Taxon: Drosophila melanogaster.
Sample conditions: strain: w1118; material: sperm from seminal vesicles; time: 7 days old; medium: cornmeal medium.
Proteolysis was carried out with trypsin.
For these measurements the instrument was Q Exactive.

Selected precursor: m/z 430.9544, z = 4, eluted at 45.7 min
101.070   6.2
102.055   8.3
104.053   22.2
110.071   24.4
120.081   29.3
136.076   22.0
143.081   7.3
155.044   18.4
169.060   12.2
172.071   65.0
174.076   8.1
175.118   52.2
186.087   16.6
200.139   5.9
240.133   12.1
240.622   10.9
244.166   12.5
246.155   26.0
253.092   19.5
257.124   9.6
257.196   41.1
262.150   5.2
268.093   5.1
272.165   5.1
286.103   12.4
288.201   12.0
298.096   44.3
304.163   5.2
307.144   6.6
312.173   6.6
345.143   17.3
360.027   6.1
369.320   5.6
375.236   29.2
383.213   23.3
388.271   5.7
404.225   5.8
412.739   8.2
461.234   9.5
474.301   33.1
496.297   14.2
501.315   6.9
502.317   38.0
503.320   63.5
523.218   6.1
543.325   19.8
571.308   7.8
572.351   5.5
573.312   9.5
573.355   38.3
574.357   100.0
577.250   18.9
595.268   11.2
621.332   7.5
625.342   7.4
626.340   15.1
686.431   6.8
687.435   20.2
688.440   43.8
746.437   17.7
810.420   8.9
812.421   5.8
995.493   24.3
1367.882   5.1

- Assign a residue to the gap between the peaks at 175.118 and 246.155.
  The peaks are 71.037 apart, matching alanine (A) with residue mass 71.037.

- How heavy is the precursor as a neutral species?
  1719.788 Da, which is the difference m/z − 1.00728 multiplied by 4.

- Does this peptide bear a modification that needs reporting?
  Yes, this peptide has carbamidomethylation on C1.

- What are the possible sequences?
  C[Carbamidomethyl]HPISMGQGQEIHAR (0.99)

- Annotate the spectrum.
  y(1) 175.118; y(2) 246.155; y(3) 383.213; y(4) 496.297; y(5) 625.342; y(7) 810.420; y(9) 995.493; b(2) 298.096; b(5) 595.268; y(8)-NH3(2+) 461.234; b(5)-H2O 577.250; imm(Q) 101.070; imm(E) 102.055; imm(M) 104.053; imm(H) 110.071

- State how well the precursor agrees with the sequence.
  The calculated value is m/z 430.9556, and the resulting error is -2.8 ppm.

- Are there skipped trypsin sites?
  None.